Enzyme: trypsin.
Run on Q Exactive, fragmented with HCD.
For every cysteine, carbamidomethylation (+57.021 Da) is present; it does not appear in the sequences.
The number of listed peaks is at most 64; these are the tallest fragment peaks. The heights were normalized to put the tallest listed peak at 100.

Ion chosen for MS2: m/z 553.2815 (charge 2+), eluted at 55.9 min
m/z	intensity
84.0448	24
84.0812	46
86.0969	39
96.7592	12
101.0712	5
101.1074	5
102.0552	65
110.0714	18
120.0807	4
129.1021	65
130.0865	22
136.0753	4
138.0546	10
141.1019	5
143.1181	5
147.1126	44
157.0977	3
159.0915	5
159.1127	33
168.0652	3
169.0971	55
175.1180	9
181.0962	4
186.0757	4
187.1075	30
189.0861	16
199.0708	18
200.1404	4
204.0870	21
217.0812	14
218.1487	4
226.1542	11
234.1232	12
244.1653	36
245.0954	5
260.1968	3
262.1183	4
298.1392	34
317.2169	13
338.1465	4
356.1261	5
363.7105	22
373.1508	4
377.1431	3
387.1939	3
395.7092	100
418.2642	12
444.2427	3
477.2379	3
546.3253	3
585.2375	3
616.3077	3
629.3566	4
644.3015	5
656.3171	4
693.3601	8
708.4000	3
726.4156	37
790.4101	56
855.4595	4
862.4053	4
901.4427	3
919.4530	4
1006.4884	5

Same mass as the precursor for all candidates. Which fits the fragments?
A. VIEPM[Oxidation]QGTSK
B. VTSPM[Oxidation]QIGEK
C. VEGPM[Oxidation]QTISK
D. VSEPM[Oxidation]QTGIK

D fits best. Per candidate, the matched b and y ions number 2 for A, 2 for B, 2 for C and 11 for D.

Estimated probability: 99%
Peak identities:
147.1126 → y1+
260.1968 → y2+
317.2169 → y3+
418.2642 → y4+
546.3253 → y5+
693.3601 → y6+
790.4101 → y7+
395.7092 → y7++
919.4530 → y8+
1006.4884 → y9+
187.1075 → b2+
129.1021 → y1-H2O+
130.0865 → y1-NH3+
629.3566 → y6-CH4SO+
726.4156 → y7-CH4SO+
363.7105 → y7-CH4SO++
387.1939 → y7-NH3++
855.4595 → y8-CH4SO+
901.4427 → y8-H2O+
169.0971 → b2-H2O+
298.1392 → b3-H2O+
159.1127 → a2+
189.0861 → internal-SE-CO
199.0708 → internal-SE-H2O
217.0812 → internal-SE
245.0954 → internal-PM[Oxidation]
373.1508 → internal-PM[Oxidation]Q
644.3015 → internal-PM[Oxidation]QTGI
84.0448 → imm. E-H2O
84.0812 → imm. K-NH3
86.0969 → imm. L/I
101.0712 → imm. Q
101.1074 → imm. K
102.0552 → imm. E